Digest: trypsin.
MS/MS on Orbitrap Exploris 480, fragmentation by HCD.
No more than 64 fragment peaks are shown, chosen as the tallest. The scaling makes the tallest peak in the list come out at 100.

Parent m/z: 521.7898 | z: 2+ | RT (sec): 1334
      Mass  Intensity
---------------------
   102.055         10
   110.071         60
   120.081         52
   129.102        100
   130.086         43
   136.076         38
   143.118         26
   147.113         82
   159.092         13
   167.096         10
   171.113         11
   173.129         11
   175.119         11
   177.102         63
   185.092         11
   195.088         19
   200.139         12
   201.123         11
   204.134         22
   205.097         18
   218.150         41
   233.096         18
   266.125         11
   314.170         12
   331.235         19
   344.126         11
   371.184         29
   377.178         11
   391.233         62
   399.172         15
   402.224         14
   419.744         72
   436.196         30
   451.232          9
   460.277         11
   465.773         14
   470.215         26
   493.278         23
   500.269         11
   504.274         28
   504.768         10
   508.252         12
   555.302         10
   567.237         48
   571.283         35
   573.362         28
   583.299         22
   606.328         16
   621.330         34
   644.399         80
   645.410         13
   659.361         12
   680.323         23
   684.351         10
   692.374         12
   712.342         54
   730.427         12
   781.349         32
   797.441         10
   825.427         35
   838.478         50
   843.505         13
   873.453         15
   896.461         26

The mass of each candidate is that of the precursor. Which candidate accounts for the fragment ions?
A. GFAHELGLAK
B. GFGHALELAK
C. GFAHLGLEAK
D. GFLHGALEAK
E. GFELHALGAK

Option B.

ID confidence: confident, 99%
Fragment ions: 102.055 (immonium E); 110.071 (immonium H); 120.081 (immonium F); 129.102 (y1-H2O); 130.086 (y1-NH3); 147.113 (y1); 177.102 (a2); 195.088 (GH internal); 200.139 (y2-H2O); 201.123 (y2-NH3); 205.097 (b2); 218.150 (y2); 266.125 (GHA internal); 314.170 (ALE internal); 331.235 (y3); 391.233 (y7^2); 419.744 (y8^2); 451.232 (HALE internal); 460.277 (y4); 470.215 (b5); 493.278 (y9^2); 555.302 (a6); 573.362 (y5); 583.299 (b6); 644.399 (y6); 684.351 (a7); 712.342 (b7); 825.427 (b8); 838.478 (y8); 896.461 (b9)